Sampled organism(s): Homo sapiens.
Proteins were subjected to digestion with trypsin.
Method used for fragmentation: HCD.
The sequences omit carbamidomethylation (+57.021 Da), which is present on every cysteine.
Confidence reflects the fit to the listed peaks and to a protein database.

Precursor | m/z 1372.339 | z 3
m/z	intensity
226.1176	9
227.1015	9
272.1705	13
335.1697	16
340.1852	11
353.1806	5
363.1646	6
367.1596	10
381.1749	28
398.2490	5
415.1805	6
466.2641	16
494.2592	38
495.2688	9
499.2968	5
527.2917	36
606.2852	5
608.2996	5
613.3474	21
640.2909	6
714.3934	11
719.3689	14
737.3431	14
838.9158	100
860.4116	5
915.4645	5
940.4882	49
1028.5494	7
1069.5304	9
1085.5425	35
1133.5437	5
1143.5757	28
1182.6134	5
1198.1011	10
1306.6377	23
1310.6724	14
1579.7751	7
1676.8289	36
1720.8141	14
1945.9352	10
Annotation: y16++ 838.9158, y8 940.4882, PGPEL internal 494.2592, y16 1676.8289, b5 527.2917, y21++ 1085.5425, b11 1143.5757, PGPE internal 381.1749, b12 1306.6377, y5 613.3474, y12 1310.6724, b16 1720.8141, y2 272.1705, PEL internal 340.1852, y6 714.3934, y23++ 1198.1011, b18 1945.9352, PPGD internal 367.1596, PQ internal 226.1176, y9 1069.5304, EP internal 227.1015, y15 1579.7751, b10 1028.5494, PSTEPQ internal 640.2909, PSTE internal 415.1805, b9 915.4645, b4 398.2490, PQPGPE internal 606.2852, a5 499.2968, y10 1182.6134
Best candidate: RGLAEPGSFLDYPSTEPQPGPELPPGDGALEPETPMLPR
Conf.: 0.90
Chemical formula: C183H280N46O60S; Theoretical neutral mass: 4113.9994 Da; Matched intensity: 86%; Species: Homo sapiens; Stretches of unproven order: R1-A4, P6-F9, P13-E16, P17-Q18, P19-L23, P25-D27, G28-A29, P32-E33, P35-L37, P38-R39